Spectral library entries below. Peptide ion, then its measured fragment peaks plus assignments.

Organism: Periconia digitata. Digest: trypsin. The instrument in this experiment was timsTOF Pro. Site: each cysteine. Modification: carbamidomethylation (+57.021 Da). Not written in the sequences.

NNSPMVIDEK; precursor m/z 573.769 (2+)
- 229.088;3 b2
- 299.104;4
- 316.121;3 b3
- 327.178;3
- 391.179;4 y3
- 392.174;2
- 415.199;3 SPMV internal
- 473.186;2
- 504.261;15 y4
- 521.743;4
- 526.238;3
- 527.186;2 b5-NH3
- 538.257;2
- 556.272;5 PMVID internal
- 558.316;2
- 563.137;3
- 567.216;2
- 603.330;13 y5
- 609.234;3
- 626.250;4 b6-NH3
- 659.367;4
- 685.312;3 PMVIDE internal
- 734.371;24 y6
- 788.882;2
- 831.419;100 y7
- 881.474;4
- 900.429;10
- 918.452;52 y8
- 1014.502;3
- 1015.485;2
- 1025.447;3
- 1032.477;5
- 1042.482;4
- 1094.468;5
- 1112.488;14
- 1128.520;15
- 1146.530;12 precursor
- 1148.422;4
- 1543.641;2
- 1665.834;2
Probability: 99%

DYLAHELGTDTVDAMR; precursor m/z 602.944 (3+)
- 377.196;10 y3
- 492.218;100 y4
- 528.750;7
- 546.750;8
- 557.279;7
- 564.313;11
- 572.276;8 a5
- 581.262;10
- 591.285;78 y5
- 594.300;8
- 596.949;8 precursor-H2O 3+
- 600.271;13 b5
- 672.807;7 y12 2+
- 692.337;58 y6
- 708.334;8 y13 2+
- 728.361;7
- 729.316;19 b6
- 755.865;17 y14-H2O 2+
- 789.350;10 y7-H2O
- 807.360;39 y7
- 818.379;10
- 837.410;10 y15-H2O 2+
- 842.399;21 b7
- 899.417;16 b8
- 908.412;9 y8
- 947.422;9 y9-H2O
- 966.424;12
- 978.508;7
- 987.436;8
- 1078.525;21 y10
- 1098.478;10
- 1115.494;7 b10
- 1172.496;8
- 1205.477;26
- 1216.538;24 b11
- 1411.641;19
- 1416.653;11
- 1528.736;45 y14
- 1789.820;8
- 2052.572;8
Probability: 99%

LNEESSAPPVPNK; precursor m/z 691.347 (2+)
- 357.154;4
- 358.203;30 y3
- 373.131;4 NEE internal
- 441.190;4
- 457.267;4 y4
- 486.220;6 b4
- 512.190;4
- 523.279;5
- 554.330;5 y5
- 573.245;7 b5
- 584.198;5
- 600.221;6
- 617.272;8
- 640.315;4
- 642.271;5 b6-H2O
- 651.377;100 y6
- 661.279;5
- 673.833;7
- 678.252;5
- 681.345;8
- 685.318;5
- 696.281;10
- 703.332;6
- 713.302;5 b7-H2O
- 714.289;12 b7-NH3
- 722.414;18 y7
- 726.343;4
- 731.309;24 b7
- 809.443;29 y8
- 896.477;29 y9
- 911.394;6
- 935.454;4
- 939.414;6
- 1024.500;12 b10
- 1025.506;33 y10
- 1154.560;20 y11
- 1268.606;5 y12
- 1363.694;9
- 1364.697;9
- 1381.705;63
Probability: 99%